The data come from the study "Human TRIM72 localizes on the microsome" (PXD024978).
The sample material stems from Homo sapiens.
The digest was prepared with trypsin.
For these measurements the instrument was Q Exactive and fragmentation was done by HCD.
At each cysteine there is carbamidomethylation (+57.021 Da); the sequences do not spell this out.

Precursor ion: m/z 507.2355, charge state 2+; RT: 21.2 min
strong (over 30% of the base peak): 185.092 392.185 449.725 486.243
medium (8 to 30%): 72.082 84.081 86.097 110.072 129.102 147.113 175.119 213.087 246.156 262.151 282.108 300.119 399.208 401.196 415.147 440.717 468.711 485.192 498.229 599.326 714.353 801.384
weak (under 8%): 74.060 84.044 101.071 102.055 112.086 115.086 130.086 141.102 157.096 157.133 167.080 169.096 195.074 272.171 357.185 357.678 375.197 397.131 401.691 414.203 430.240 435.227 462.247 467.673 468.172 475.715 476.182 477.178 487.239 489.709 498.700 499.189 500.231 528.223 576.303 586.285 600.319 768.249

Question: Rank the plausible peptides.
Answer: {"DPSDLSHSR": "99%"}

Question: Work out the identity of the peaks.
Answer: 86.097 -> Imm-L/I | 110.072 -> Imm-H | 112.086 -> Imm-R-NH3 | 175.119 -> y1+ | 185.092 -> a2+ | 195.074 -> b2-H2O+ | 213.087 -> b2+ | 262.151 -> y2+ | 282.108 -> b3-H2O+ | 300.119 -> b3+ | 357.678 -> y6++ | 397.131 -> b4-H2O+ | 399.208 -> y3+ | 401.196 -> y7++ | 415.147 -> b4+ | 440.717 -> y8-H2O++ | 449.725 -> y8++ | 486.243 -> y4+ | 498.229 -> p-H2O++ | 500.231 -> internal PSDLS | 599.326 -> y5+ | 714.353 -> y6+ | 801.384 -> y7+

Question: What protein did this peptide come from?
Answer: Endonuclease/exonuclease/phosphatase family domain-containing protein 1 (EEPD1, Q7L9B9), residues 14 to 22.

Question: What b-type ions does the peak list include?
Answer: b2, b3 and b4.

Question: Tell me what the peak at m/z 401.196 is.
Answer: The m/z 401.196 peak is y7++, meaning the last 7 residues (SDLSHSR), charge 2+.

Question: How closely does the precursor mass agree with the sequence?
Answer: The computed m/z is 507.2360; the error is therefore -0.9 ppm.